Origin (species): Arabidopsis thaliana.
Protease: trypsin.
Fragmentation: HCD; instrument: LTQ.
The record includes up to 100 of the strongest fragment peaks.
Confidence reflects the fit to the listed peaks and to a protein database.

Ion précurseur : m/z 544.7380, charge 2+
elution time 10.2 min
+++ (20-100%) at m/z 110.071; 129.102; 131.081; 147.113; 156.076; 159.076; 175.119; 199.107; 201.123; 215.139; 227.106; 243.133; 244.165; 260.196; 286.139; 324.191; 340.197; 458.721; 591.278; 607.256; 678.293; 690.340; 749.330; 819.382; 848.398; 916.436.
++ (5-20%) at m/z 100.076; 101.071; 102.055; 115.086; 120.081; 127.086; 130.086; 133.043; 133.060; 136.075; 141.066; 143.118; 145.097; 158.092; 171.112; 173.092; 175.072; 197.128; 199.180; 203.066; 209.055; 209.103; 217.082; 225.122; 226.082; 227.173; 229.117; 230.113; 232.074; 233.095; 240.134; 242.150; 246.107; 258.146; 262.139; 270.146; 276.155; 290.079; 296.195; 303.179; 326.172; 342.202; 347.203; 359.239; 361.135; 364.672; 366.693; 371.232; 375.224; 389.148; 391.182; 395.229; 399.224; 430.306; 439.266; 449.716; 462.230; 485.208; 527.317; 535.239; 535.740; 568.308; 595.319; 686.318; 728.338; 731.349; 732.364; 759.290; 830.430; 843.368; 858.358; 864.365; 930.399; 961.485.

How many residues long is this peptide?
10 residues long.

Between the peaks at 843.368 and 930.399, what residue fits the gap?
That is a gap of 87.031, so it matches serine (S) (residue mass 87.032).

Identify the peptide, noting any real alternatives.
TGSDC[Carbamidomethyl]EVIAH
Confidence in the match: high

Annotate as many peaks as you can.
immonium E	102.055
immonium H	110.071
a2	131.081
immonium C(cam)	133.043
b2-H2O	141.066
y1	156.076
b2	159.076
y2-H2O	209.103
b3	246.107
y3	340.197
b4	361.135
y6++	364.672
y4	439.266
y9-H2O++	485.208
y5	568.308
y6	728.338
y7	843.368
y8	930.399

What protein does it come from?
Asparagine synthetase [glutamine-hydrolyzing] 1 (ASN1, P49078), residues 95 to 104 (other genes whose proteins hold it: 8).